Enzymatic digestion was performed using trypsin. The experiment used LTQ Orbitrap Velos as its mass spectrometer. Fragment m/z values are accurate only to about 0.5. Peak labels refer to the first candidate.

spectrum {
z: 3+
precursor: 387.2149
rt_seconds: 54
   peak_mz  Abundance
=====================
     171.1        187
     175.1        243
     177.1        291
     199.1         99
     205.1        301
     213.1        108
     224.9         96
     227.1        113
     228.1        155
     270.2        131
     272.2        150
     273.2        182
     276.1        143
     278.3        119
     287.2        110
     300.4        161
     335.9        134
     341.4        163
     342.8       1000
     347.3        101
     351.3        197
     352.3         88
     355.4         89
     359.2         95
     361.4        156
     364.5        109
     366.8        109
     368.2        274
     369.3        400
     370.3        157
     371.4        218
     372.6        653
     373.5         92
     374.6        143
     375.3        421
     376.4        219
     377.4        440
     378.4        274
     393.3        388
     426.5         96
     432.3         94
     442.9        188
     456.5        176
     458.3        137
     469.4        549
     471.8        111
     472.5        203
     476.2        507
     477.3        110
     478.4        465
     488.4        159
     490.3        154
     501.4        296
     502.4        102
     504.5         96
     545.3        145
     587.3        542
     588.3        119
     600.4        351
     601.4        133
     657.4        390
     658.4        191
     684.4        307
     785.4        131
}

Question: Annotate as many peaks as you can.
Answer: 177.1 (a2); 205.1 (b2); 276.1 (b3); 287.2 (b6^2+); 335.9 (b7^2+); 342.8 (y6^2+); 361.4 (y3); 375.3 (b4); 393.3 (y7^2+); 442.9 (y8^2+); 458.3 (b5-H2O); 476.2 (b5); 477.3 (b5 isotope); 478.4 (y9^2+); 490.3 (y4); 587.3 (y5); 588.3 (y5 isotope); 684.4 (y6); 785.4 (y7)

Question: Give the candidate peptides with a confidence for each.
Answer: GFAVTPPELTK
Assignment confidence: near certain
Alternative assignments: n/a

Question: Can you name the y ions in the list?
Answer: y3, y4, y5, y6, y7, y8 and y9.